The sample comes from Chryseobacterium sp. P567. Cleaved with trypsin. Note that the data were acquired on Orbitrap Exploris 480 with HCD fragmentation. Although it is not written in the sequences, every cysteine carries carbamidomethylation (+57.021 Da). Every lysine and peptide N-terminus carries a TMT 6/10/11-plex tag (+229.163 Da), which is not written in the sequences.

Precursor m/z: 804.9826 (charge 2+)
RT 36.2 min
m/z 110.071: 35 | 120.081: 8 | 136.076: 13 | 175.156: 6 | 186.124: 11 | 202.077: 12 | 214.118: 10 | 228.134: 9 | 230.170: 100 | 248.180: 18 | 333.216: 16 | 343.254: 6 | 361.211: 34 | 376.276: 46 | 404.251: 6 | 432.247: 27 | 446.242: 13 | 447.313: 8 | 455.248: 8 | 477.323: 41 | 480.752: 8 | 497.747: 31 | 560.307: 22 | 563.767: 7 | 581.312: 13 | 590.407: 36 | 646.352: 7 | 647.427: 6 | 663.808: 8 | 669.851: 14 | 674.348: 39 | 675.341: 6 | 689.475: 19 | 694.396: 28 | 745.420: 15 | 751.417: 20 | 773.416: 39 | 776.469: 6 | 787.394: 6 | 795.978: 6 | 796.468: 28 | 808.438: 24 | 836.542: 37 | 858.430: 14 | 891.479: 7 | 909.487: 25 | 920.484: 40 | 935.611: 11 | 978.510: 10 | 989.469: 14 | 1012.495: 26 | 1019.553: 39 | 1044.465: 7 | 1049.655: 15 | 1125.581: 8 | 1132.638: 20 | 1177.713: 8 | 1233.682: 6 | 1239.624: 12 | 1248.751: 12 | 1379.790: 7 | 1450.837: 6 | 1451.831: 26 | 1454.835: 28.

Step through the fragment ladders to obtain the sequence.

Taking the precursor at m/z 804.9826 with its charge of 2+, we get a neutral mass of 1607.951 Da.

y series read C-terminus first; origin at water plus a proton (19.018):
y1 376.276: +357.258 = K(+229.16)
y2 477.323: +101.047 = T
y3 590.407: +113.084 = L/I
y4 689.475: +99.068 = V
y5 836.542: +147.067 = F
y6 935.611: +99.069 = V
y7 1049.655: +114.044 = N
y8 1177.713: +128.058 = Q
y9 1248.751: +71.038 = A
Subtract the last y ion from the whole peptide (MH+): 360.21 = M with the terminal +229.16

Stepping through the b ions from the N-terminus, beginning from a proton (1.007):
b1 361.211: +360.204 = M with the terminal +229.16
b2 432.247: +71.036 = A
b3 560.307: +128.060 = Q
b4 674.348: +114.041 = N
b5 773.416: +99.068 = V
b6 920.484: +147.068 = F
b7 1019.553: +99.069 = V
b8 1132.638: +113.085 = L/I
b9 1233.682: +101.044 = T
Going from the last b ion to the whole peptide (MH+ minus water): 357.27 = K(+229.16)

Result: MAQNVFVITK, 1607.947 Da (calculated). Telling L from I takes more than these masses.

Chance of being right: 0.99
Peaks accounted for: imm(F) (120.081); internal NV-28 (186.124); internal NV (214.118); intact tag (230.170); a1 (333.216); b1 (361.211); y1 (376.276); a2 (404.251); b2 (432.247); y2 (477.323); b3 (560.307); y3 (590.407); a4 (646.352); b4 (674.348); y4 (689.475); a5 (745.420); b5 (773.416); parent-18^2+ (795.978); parent-17^2+ (796.468); y5 (836.542); b6 (920.484); y6 (935.611); b7 (1019.553); y7 (1049.655); b8 (1132.638); y8 (1177.713); b9 (1233.682); y9 (1248.751)